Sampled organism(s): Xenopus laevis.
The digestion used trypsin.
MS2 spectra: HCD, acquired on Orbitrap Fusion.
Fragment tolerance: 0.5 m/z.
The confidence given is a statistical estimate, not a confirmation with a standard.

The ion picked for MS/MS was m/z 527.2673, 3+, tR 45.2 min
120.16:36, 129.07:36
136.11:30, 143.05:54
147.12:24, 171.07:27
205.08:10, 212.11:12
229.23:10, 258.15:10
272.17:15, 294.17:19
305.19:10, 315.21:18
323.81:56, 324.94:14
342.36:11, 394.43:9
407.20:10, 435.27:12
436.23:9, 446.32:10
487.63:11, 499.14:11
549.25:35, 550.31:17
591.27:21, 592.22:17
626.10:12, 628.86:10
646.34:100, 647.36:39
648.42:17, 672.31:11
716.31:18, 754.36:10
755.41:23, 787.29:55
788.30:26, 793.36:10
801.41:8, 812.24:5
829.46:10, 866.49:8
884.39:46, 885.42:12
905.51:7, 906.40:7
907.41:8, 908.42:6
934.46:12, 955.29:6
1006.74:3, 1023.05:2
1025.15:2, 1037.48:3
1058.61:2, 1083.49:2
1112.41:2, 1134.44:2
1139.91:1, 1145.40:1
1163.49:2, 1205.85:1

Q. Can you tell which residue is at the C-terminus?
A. Arginine [R].

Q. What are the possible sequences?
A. KVNNSEDFPNLFR
ID confidence: 0.99

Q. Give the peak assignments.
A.
y3 +LFR	435.27
y4 +N	549.25
y5 +P	646.34
y5 2+	323.81
y6 +F	793.36
y8 +ED	1037.48
b3 +KVN	342.36
b5 2+ +NS	272.17
b6 +E	672.31
b7 +D	787.29
b7 2+	394.43
b8 +F	934.46
b10 +PN	1145.40
y2-NH3	305.19
imm F	120.16
y4 13C	550.31
y5 13C	647.36
b7 13C	788.30

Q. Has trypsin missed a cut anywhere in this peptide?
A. No cut occurred after K1, so the count is 1.

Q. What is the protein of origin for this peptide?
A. acetyl-CoA carboxylase (acaca.L, A0A8J1M974), residues 322 to 334 (shared; other genes: 1).

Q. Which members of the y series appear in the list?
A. y3, y4, y5, y6 and y8.

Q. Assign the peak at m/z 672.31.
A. The peak at m/z 672.31 is assigned to b6, which represents the first 6 residues (KVNNSE), charge 1+.